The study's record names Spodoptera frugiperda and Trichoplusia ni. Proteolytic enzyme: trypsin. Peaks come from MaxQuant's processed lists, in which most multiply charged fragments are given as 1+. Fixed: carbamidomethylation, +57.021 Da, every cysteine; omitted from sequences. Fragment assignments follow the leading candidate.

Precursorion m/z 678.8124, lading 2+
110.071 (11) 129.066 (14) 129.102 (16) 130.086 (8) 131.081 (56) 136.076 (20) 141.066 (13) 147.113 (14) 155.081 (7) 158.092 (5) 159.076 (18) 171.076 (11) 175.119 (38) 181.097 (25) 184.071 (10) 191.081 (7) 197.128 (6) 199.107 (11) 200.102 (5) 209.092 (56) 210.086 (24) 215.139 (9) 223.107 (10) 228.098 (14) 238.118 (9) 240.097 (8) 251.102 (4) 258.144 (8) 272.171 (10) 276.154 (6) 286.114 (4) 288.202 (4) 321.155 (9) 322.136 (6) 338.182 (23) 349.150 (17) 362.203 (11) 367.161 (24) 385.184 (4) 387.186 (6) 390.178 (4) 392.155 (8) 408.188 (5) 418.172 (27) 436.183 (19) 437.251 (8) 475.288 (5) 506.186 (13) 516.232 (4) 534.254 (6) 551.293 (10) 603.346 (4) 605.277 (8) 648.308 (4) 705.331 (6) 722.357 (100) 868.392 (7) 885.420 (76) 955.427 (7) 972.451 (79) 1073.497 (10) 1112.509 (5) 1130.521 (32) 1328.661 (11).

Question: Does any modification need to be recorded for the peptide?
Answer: No, nothing to report.

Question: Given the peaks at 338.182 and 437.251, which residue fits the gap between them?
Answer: Spacing 99.069 -> valine (V), residue mass 99.068.

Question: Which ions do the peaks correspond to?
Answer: 175.119 -> y1 +R; 338.182 -> y2 +Y; 437.251 -> y3 +V; 551.293 -> y4 +N; 722.357 -> y6 +GN; 885.420 -> y7 +Y; 972.451 -> y8 +S; 1073.497 -> y9 +T; 1130.521 -> y10 +G; 158.092 -> y1-NH3; 321.155 -> y2-NH3; 648.308 -> y5-NH3; 705.331 -> y6-NH3; 868.392 -> y7-NH3; 955.427 -> y8-NH3; 1112.509 -> y10-H2O; 209.092 -> b2-H2O; 367.161 -> b4-H2O; 199.107 -> a2; 131.081 -> GT-CO internal; 141.066 -> GT-H2O internal; 155.081 -> PG internal; 159.076 -> GT internal; 223.107 -> SY-CO internal; 251.102 -> SY internal; 286.114 -> GNN internal; 385.184 -> GNNV internal; 136.076 -> Imm-Y

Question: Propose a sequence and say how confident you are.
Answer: EPGTSYGNNVYR - almost certain

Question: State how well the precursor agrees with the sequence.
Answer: Since the calculated m/z is 678.8126, the error works out to -0.3 ppm.

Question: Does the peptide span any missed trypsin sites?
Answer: None present.

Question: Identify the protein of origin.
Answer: SFRICE_010446 (SFRICE_010446, A0A2H1VA20, Spodoptera frugiperda), residues 526 to 537; the same sequence is also encoded elsewhere (other genes: 1).

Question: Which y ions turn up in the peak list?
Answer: y1, y2, y3, y4, y6, y7, y8, y9 and y10.